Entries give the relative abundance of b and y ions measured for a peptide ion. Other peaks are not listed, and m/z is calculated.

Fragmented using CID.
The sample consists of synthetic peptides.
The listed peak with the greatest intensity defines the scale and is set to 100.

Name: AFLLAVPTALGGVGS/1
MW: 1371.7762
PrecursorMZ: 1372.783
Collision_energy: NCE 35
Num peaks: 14
516.318 3 b5
615.386 9 b6
758.404 80 y9
813.487 3 b8
857.473 13 y10
884.524 13 b9
928.510 4 y11
997.608 19 b10
1041.594 3 y12
1054.630 10 b11
1111.651 35 b12
1154.678 4 y13
1210.719 100 b13
1267.741 38 b14

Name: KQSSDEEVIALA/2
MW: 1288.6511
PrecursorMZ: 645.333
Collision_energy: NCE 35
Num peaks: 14
203.139 3 y2
274.176 3 y3
387.260 2 y4
486.329 3 y5
508.748 7 b9^2
544.267 62 b10^2
546.252 2 b5
600.809 100 b11^2
615.371 2 y6
675.294 2 b6
804.337 1 b7
903.405 7 b8
1016.490 13 b9
1087.527 23 b10

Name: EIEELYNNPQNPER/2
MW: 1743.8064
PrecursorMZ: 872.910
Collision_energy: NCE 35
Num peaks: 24
372.177 4 b3
401.214 54 y3
484.731 2 y8^2
501.219 5 b4
515.257 25 y4
614.303 10 b5
622.805 1 y10^2
643.316 4 y5
687.326 3 y11^2
740.369 100 y6
751.847 10 y12^2
777.367 13 b6
854.411 41 y7
891.409 7 b7
968.454 39 y8
1005.452 31 b8
1102.505 2 b9
1131.518 42 y9
1230.564 11 b10
1244.602 9 y10
1344.607 31 b11
1373.644 5 y11
1502.687 1 y12
1570.702 3 b13

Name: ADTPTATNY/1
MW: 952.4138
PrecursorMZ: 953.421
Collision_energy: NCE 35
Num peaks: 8
397.172 2 y3
468.209 5 y4
486.219 3 b5
557.257 9 b6
658.304 13 b7
666.309 46 y6
767.357 14 y7
772.347 100 b8